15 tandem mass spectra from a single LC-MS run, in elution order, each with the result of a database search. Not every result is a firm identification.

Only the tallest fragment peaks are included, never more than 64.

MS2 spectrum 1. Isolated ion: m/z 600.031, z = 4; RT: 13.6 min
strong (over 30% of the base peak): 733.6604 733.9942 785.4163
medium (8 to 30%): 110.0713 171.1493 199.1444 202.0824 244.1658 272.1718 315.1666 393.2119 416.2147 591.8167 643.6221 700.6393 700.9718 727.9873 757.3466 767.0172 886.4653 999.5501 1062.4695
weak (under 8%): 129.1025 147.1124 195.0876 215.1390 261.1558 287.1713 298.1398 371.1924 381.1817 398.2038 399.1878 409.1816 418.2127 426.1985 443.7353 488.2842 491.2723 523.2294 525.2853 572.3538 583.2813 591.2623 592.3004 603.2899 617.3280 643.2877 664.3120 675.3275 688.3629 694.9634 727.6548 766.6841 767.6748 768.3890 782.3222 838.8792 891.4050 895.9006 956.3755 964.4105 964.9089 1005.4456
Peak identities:
imm(H)	110.0713
a2	171.1493
b2	199.1444
y2	272.1718
int. VVGD	371.1924
int. VGDH	409.1816
y10-H2O++	583.2813
y5	603.2899
y17+++	643.2877
y17+++ isotope	643.6221
y12++	664.3120
y19+++	700.6393
y19+++ isotope	700.9718
y20+++	733.6604
y20+++ isotope	733.9942
y14++	757.3466
y21+++	766.6841
y21+++ isotope	767.0172
y15++	838.8792
y16++	895.9006
Putative IDs:
1) VVVGDHNYGEGSSREHAAMEPR | good, 90%
PTMs: none
Explained intensity: 41%
Bonds covered: 10 of 21
Protein: Aconitate hydratase A (Celly_0466, F0R9H9)
Residues: 632-653

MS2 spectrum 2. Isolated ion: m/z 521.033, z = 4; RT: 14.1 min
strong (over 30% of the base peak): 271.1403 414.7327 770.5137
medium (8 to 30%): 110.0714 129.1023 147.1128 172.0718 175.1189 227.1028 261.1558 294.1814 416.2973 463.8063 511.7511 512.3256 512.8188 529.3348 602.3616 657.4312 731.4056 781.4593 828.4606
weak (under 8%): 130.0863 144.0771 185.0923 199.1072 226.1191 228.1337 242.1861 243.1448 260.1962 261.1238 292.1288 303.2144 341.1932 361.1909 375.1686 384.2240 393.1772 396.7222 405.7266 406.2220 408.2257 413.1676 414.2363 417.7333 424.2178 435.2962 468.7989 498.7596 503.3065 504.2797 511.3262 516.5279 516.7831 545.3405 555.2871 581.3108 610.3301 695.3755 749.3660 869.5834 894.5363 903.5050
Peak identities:
imm(H)	110.0714
y1-H2O	129.1023
y1-NH3	130.0863
y1	147.1128
y3	341.1932
b6++	361.1909
b7++	417.7333
parent-H2O++++	516.5279
parent-H2O++++ isotope	516.7831
y5	555.2871
b11++	610.3301
b13++	695.3755
y7	749.3660
Putative IDs:
1) DRSKPHLNIGTIGHVDHGK | good, 90%
PTMs: none
Explained intensity: 15%
Bonds covered: 8 of 18
Protein: Elongation factor Tu (tuf, F0RA37)
Residues: 7-25

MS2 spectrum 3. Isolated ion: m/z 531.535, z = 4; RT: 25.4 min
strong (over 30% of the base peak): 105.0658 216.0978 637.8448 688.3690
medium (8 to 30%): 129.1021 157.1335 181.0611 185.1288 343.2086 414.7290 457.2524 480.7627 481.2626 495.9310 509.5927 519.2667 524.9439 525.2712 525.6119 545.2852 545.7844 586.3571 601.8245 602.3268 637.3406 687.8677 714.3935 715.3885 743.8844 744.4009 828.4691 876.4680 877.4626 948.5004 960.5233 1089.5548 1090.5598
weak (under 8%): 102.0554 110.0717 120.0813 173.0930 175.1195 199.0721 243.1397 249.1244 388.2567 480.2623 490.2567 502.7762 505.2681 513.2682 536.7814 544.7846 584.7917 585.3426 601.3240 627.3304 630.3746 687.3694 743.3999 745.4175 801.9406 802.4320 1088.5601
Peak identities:
imm(E)	102.0554
imm(H)	110.0717
imm(F)	120.0813
y1-H2O	129.1021
y4	388.2567
b11++	584.7917
y16++	801.9406
Putative IDs:
1) NKFEALAAHDAIVESHGALK picked at isotope +2 | speculative, 30%

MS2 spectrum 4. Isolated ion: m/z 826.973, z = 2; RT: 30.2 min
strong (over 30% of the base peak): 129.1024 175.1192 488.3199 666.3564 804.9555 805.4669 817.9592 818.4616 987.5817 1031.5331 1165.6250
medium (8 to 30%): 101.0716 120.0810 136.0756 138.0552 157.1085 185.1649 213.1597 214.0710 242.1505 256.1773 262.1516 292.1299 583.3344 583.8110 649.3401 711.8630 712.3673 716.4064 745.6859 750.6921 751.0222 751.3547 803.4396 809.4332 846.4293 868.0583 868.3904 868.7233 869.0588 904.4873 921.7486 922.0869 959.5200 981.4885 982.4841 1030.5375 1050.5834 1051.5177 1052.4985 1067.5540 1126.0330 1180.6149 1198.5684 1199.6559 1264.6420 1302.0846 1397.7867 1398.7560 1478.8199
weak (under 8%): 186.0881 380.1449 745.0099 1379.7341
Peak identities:
y1-H2O	157.1085
y1	175.1192
b2	256.1773
y4	488.3199
b6-NH3	649.3401
b6	666.3564
parent-H2O++	817.9592
parent-NH3++	818.4616
y9	987.5817
b10	1050.5834
b11	1165.6250
y11	1199.6559
b13	1379.7341
b14	1478.8199
Putative IDs:
1) RVPTPDVSVVDLTVR | firm, 99%
PTMs: none
Explained intensity: 40%
Bonds covered: 7 of 14
Protein: Glyceraldehyde-3-phosphate dehydrogenase (Celly_2598, F0R9S0)
Residues: 233-247

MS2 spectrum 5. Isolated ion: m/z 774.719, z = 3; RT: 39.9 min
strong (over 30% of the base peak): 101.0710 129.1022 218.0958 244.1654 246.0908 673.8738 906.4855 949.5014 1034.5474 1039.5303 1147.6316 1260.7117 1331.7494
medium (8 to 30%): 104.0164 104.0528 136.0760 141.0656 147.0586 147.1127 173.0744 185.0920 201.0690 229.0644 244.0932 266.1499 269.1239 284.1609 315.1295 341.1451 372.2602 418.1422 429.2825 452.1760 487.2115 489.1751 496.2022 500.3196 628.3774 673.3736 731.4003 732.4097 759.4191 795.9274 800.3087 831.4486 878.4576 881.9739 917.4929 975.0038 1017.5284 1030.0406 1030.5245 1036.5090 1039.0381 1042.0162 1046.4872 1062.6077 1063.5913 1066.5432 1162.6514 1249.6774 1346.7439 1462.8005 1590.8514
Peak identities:
imm(Q)	101.0710
imm(M)	104.0528
y1-H2O	129.1022
y1	147.1127
a2	218.0958
int. QD	244.0932
y2	244.1654
b2	246.0908
int. QDA	315.1295
y3	372.2602
int. C[+71.0371]QD	418.1422
y4	429.2825
b4	489.1751
y5	500.3196
y6	628.3774
y7	759.4191
y14++	795.9274
y15++	831.4486
y16++	881.9739
y8	906.4855
y17++	917.4929
y18++	975.0038
y9-NH3	1017.5284
y19-NH3++	1030.5245
y9	1034.5474
y19++	1039.0381
y10	1147.6316
y11	1260.7117
y12	1331.7494
y13	1462.8005
y14	1590.8514
Putative IDs:
1) AC[+71.0371]QDATAQMALLQFMQAGKPK | good, 90%
Protein: Aconitate hydratase A (Celly_0466, F0R9H9)
Residues: 65-85

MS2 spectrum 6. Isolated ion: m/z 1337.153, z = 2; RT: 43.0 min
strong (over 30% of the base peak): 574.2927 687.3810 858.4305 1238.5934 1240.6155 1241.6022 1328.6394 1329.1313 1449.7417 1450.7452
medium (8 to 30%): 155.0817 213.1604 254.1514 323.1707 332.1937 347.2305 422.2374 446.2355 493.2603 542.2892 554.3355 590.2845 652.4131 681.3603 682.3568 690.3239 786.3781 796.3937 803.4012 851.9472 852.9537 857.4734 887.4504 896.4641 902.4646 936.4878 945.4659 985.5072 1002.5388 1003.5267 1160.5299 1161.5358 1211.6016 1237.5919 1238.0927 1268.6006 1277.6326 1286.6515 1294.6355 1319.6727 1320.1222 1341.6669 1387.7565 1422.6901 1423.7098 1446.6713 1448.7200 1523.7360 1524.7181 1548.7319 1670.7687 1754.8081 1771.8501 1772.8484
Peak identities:
b2	213.1604
y4	332.1937
y5	446.2355
y7	574.2927
b5	590.2845
y8	687.3810
b7-NH3	786.3781
b7	803.4012
y10	857.4734
b8	902.4646
b9-H2O	985.5072
b9	1003.5267
y13	1237.5919
y14	1294.6355
parent-NH3++	1328.6394
parent-NH3++ isotope	1329.1313
y15	1422.6901
y16	1523.7360
y17	1670.7687
y18-NH3	1754.8081
y18	1771.8501
y18 isotope	1772.8484
Putative IDs:
1) VLFDDVNVTFTQGNCYGIIGANGAGK | good, 90%
Protein: Probable ATP-binding protein YbiT (Celly_2667, F0R9Y9)
Residues: 15-40

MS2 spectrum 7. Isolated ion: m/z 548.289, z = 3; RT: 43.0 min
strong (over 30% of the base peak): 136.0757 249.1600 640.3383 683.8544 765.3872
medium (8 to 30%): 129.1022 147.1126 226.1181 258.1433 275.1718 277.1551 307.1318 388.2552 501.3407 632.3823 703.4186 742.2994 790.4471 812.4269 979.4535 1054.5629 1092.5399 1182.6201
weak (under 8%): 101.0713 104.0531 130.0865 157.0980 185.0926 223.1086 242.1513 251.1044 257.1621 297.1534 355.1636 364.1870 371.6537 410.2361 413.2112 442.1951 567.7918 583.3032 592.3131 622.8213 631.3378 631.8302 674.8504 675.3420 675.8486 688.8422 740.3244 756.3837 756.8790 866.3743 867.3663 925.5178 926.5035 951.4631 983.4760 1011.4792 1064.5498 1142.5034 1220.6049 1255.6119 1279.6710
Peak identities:
imm(Q)	101.0713
imm(M)	104.0531
y1-H2O	129.1022
y1-NH3	130.0865
imm(Y)	136.0757
y1	147.1126
int. SP-CO	157.0980
int. SP	185.0926
int. YS-CO	223.1086
int. PQ	226.1181
int. LQ	242.1513
a2	249.1600
int. YS	251.1044
y2-H2O	257.1621
y2-NH3	258.1433
y2	275.1718
b2	277.1551
b3	364.1870
y3	388.2552
y4	501.3407
y10-NH3++	583.3032
y11-H2O++	631.3378
y11-NH3++	631.8302
y5	632.3823
y11++	640.3383
y12-H2O++	674.8504
y12-NH3++	675.3420
y12-NH3++ isotope	675.8486
y12++	683.8544
y6	703.4186
b6	740.3244
y13-H2O++	756.3837
y13-NH3++	756.8790
y13++	765.3872
y7	790.4471
a9	983.4760
b9	1011.4792
y9	1054.5629
y10	1182.6201
b11	1255.6119
y11	1279.6710
Putative IDs:
1) LYSPQELSAMILQK, carrying a sodium ion in place of a proton (+21.982 Da) at an undetermined site | good, 90%
Protein: Chaperone protein DnaK (dnaK, F0RAD4)
Residues: 107-120

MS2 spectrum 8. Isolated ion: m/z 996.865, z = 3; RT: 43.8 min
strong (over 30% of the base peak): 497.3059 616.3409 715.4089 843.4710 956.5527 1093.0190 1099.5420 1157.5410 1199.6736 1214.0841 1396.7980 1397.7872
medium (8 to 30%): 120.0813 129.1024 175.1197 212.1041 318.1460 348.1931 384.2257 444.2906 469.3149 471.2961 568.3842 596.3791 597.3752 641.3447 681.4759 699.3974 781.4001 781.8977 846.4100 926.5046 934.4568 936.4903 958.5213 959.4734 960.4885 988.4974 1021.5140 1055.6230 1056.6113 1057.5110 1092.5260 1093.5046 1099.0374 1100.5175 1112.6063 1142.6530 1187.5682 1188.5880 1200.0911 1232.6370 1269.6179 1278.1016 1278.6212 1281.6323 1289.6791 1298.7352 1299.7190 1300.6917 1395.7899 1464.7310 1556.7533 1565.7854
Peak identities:
imm(F)	120.0813
y1	175.1197
y4	444.2906
y6	616.3409
y7	715.4089
b15++	781.4001
b15++ isotope	781.8977
y8	843.4710
y9	956.5527
y10	1055.6230
y11	1142.6530
y12	1199.6736
y13	1298.7352
Putative IDs:
1) LKQQLSGFDASASLDEVGSVLQVGDGIVR | good, 90%
PTMs: none
Explained intensity: 29%
Bonds covered: 11 of 28
Protein: ATP synthase subunit alpha (atpA, F0RHV5)
Residues: 13-41

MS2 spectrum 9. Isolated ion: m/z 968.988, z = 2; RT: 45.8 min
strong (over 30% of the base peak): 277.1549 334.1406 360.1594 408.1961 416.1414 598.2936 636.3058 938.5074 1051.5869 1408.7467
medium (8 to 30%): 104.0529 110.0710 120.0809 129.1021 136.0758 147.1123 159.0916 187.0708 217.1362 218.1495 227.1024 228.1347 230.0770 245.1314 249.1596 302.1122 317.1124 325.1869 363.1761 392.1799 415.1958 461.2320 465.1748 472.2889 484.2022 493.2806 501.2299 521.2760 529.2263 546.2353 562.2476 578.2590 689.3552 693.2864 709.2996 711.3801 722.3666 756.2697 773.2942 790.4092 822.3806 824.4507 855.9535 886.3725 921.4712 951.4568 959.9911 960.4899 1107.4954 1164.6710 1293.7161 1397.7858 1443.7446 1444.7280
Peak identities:
imm(H)	110.0710
y1-H2O	129.1021
y1	147.1123
b2	187.0708
y2	218.1495
b4	416.1414
y4	461.2320
a5	501.2299
b5	529.2263
y5	598.2936
y6	711.3801
b7-NH3	756.2697
b7	773.2942
b8	886.3725
y8-NH3	921.4712
y8	938.5074
y9	1051.5869
y10	1164.6710
y11	1293.7161
y12	1408.7467
Putative IDs:
1) DADNIDELINLLHNEAK | firm, 99%
PTMs: none
Explained intensity: 37%
Bonds covered: 12 of 16
Protein: Electron transfer flavoprotein subunit beta (Celly_1955, F0RD76)
Residues: 230-246

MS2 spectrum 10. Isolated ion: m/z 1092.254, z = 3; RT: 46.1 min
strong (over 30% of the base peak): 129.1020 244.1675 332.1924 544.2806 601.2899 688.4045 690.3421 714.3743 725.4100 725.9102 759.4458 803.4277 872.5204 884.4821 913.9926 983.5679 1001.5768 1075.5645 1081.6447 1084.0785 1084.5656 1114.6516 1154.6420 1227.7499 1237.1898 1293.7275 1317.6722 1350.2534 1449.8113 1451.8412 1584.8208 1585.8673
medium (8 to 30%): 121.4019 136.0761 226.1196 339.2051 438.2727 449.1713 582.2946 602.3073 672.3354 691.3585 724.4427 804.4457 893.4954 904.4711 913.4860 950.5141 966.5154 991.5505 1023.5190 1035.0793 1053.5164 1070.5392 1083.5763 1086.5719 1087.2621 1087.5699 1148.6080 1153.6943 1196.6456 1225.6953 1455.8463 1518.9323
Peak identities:
y1-H2O	129.1020
imm(Y)	136.0761
y4	332.1924
int. LPQ	339.2051
b4	449.1713
y6	544.2806
y7	601.2899
b6-H2O	672.3354
b6	690.3421
y8	714.3743
y16++	725.4100
y16++ isotope	725.9102
b7	803.4277
y10	884.4821
b15-H2O++	904.4711
b15++	913.4860
b15++ isotope	913.9926
y11-NH3	966.5154
y11	983.5679
parent-NH3+++	1086.5719
y16	1449.8113
Putative IDs:
1) AFDDKLLYEDLNFKLPQAGIVGIIGPN[Deamidated]GAGK | good, 90%
PTMs: deamidation on N27
Explained intensity: 37%
Bonds covered: 10 of 30
Protein: Energy-dependent translational throttle protein EttA (ettA, F0RAF7)
Residues: 341-371

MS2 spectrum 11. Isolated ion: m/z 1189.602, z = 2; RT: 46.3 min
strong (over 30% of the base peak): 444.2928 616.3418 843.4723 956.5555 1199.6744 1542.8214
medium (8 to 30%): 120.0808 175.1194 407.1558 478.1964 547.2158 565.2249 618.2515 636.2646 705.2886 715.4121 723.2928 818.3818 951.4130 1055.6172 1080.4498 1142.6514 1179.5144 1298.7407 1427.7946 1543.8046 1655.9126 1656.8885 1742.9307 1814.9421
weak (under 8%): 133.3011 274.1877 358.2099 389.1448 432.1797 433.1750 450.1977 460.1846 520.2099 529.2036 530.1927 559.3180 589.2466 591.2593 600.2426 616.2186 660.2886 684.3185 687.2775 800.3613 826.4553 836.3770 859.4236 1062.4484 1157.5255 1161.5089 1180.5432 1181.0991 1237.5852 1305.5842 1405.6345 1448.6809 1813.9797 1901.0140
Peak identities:
imm(F)	120.0808
y1	175.1194
y2	274.1877
b4-H2O	389.1448
b4	407.1558
y4	444.2928
a5	450.1977
b5-H2O	460.1846
b5	478.1964
b6-H2O	547.2158
y5	559.3180
b6	565.2249
y6	616.3418
b7-H2O	618.2515
b7	636.2646
b8-H2O	705.2886
y7	715.4121
b8	723.2928
b9-H2O	818.3818
y8-NH3	826.4553
b9	836.3770
y8	843.4723
b10	951.4130
y9	956.5555
y10	1055.6172
b11-H2O	1062.4484
b11	1080.4498
y11	1142.6514
b12-H2O	1161.5089
b12	1179.5144
parent-NH3++	1181.0991
y12	1199.6744
y13	1298.7407
b14-H2O	1305.5842
y14	1427.7946
y15	1542.8214
y16	1655.9126
y17	1742.9307
y18	1813.9797
y19	1901.0140
Putative IDs:
1) SGFDASASLDEVGSVLQVGDGIVR | firm, 99%
PTMs: none
Explained intensity: 82%
Bonds covered: 19 of 23
Protein: ATP synthase subunit alpha (atpA, F0RHV5)
Residues: 18-41

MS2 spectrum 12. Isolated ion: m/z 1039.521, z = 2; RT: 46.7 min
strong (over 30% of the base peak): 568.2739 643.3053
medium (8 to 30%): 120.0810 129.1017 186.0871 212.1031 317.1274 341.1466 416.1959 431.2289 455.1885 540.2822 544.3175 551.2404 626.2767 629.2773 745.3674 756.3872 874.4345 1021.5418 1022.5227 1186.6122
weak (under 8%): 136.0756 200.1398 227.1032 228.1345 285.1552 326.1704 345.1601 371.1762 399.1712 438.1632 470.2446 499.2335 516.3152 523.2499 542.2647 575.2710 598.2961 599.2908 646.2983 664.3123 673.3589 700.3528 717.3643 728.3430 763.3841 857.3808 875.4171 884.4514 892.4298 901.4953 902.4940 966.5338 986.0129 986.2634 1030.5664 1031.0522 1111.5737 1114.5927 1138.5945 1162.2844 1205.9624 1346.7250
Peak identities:
imm(F)	120.0810
imm(Y)	136.0756
b2	186.0871
y3-H2O	285.1552
b3	317.1274
int. VEP	326.1704
int. PNE	341.1466
int. NMV	345.1601
b4-NH3	399.1712
b4	416.1959
int. PGIY	431.2289
int. PNEN	455.1885
int. PNENL	568.2739
y6-NH3	626.2767
y6	643.3053
b6-H2O	646.2983
b6	664.3123
b7-H2O	745.3674
y7	756.3872
b7	763.3841
b8	892.4298
y11	1186.6122
Putative IDs:
1) ANMVFTVEPGIYIPNENLG | good, 90%
PTMs: none
Explained intensity: 57%
Bonds covered: 8 of 18
Protein: Xaa-Pro aminopeptidase (Celly_1399, F0RHW2)
Residues: 377-395

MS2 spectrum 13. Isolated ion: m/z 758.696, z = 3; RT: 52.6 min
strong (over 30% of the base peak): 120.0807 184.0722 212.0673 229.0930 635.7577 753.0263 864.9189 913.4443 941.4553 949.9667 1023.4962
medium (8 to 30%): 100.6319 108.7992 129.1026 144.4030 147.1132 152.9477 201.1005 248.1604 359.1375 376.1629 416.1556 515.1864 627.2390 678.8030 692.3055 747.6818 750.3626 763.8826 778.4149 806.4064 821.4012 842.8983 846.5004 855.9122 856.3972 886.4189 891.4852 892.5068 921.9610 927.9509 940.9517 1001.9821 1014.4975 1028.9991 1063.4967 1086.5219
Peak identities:
imm(F)	120.0807
y1-H2O	129.1026
y1	147.1132
a2	201.1005
b2-NH3	212.0673
b2	229.0930
y2	248.1604
b3-NH3	359.1375
b3	376.1629
b4-NH3	416.1556
parent-NH3+++	753.0263
y13++	763.8826
y7	778.4149
y14++	821.4012
y15-H2O++	855.9122
y15-NH3++	856.3972
y15++	864.9189
y8	891.4852
y17-H2O++	940.9517
y17-NH3++	941.4553
y17++	949.9667
y18-H2O++	1014.4975
y18++	1023.4962
Putative IDs:
1) NNFGISDNELQLLTNLMATK, carrying a calcium ion in place of two protons (+37.947 Da) at an undetermined site | tentative, 40%

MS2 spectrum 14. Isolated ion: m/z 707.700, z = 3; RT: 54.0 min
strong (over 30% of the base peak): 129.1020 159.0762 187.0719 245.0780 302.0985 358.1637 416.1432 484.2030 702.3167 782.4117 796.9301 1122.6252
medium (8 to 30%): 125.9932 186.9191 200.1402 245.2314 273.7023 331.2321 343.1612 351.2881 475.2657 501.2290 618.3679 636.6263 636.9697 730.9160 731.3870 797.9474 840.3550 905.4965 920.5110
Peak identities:
a2	159.0762
b2	187.0719
int. AK	200.1402
int. DE	245.0780
b3	302.0985
y3	331.2321
int. DNI	343.1612
int. IDE	358.1637
b4	416.1432
y11++	618.3679
y13-NH3++	730.9160
y7	782.4117
y14++	796.9301
y10	1122.6252
Putative IDs:
1) DADNIDELINLLHNEAKAI | good, 90%
PTMs: none
Explained intensity: 58%
Bonds covered: 8 of 18
Protein: Electron transfer flavoprotein subunit beta (Celly_1955, F0RD76)
Residues: 230-248

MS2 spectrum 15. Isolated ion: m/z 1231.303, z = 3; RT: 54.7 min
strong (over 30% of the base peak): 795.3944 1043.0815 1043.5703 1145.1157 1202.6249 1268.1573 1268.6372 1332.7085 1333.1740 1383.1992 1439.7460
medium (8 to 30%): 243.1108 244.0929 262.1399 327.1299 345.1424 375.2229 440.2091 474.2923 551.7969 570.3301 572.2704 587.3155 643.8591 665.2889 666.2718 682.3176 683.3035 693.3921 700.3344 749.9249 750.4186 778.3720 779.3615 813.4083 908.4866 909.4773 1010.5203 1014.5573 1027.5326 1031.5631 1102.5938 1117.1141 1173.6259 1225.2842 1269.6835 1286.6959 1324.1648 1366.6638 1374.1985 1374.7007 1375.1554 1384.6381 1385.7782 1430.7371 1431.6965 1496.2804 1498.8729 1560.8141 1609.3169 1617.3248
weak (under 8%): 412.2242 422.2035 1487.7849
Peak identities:
int. NQ	243.1108
b2	244.0929
y2	262.1399
b3-H2O	327.1299
b3	345.1424
y3	375.2229
b4-H2O	440.2091
y4	474.2923
y10++	551.7969
b5	572.2704
y11++	587.3155
y12++	643.8591
b6-H2O	682.3176
b6-NH3	683.3035
y13++	693.3921
b6	700.3344
y14++	749.9249
b7-H2O	795.3944
b7	813.4083
b8-H2O	908.4866
b8-NH3	909.4773
b9-NH3	1010.5203
y19++	1014.5573
b9	1027.5326
y9	1031.5631
y20++	1043.0815
y10	1102.5938
y22++	1145.1157
y11	1173.6259
y23++	1202.6249
parent-NH3+++	1225.2842
y24++	1268.1573
y12-NH3	1269.6835
y12	1286.6959
y25-NH3++	1324.1648
y26-H2O++	1374.1985
y26-NH3++	1374.7007
y26++	1383.1992
b12-H2O	1384.6381
y13	1385.7782
y27-H2O++	1430.7371
y27++	1439.7460
y28-NH3++	1487.7849
y28++	1496.2804
y14	1498.8729
b30++	1609.3169
y30++	1617.3248
Putative IDs:
1) ENTLNQLLTEMDGFGTNTNVIVLAATNRADVLDK picked at isotope +1 | firm, 99%
PTMs: none
Explained intensity: 76%
Bonds covered: 22 of 33
Protein: ATP-dependent zinc metalloprotease FtsH (ftsH, F0RAL5)
Residues: 317-350

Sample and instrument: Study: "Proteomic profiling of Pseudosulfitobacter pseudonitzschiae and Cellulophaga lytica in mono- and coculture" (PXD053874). Organisms in this study: Cellulophaga lytica and Pseudosulfitobacter pseudonitzschiae. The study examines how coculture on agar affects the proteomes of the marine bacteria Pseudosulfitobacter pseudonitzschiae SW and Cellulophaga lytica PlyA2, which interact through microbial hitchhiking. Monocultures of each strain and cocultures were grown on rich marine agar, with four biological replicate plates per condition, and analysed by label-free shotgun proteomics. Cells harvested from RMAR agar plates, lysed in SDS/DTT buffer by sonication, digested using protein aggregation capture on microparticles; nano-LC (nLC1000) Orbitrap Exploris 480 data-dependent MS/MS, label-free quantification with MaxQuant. Recorded for this sample: material: cells from agar colonies; medium: RMAR agar (1.2% agar). Proteins were proteolysed with trypsin. Fragmentation was carried out by HCD, with Orbitrap Exploris 480 as the instrument.